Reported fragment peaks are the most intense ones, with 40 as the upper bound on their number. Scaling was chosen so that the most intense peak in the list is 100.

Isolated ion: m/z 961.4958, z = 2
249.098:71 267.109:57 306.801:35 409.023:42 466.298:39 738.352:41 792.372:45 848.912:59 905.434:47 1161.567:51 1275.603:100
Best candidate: LLGYSINQQIENDRMK (prob. 90%)
Mods: none
Molecular formula: C82H136N24O27S
Error: +2.2 ppm
Matched intensity: 41%
Cleavages seen: 4 of 15
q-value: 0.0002
Source protein: Global transcriptional regulator CodY (codY, A0ABM5LW92)
Protein positions: 48-63
Order not fixed by the main ion series: L1-I6, E11-K16
Fragment assignments:
792.372	y6
905.434	y7
1161.567	y9
1275.603	y10

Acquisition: Taxon: Bacillus atrophaeus ATCC 9372. Recorded for this sample: strain: ATCC 9372; material: spores; extract: SDS-PAGE single band, trypsin digest. The peptides result from digestion with trypsin. Mass spectrometer: Q Exactive HF.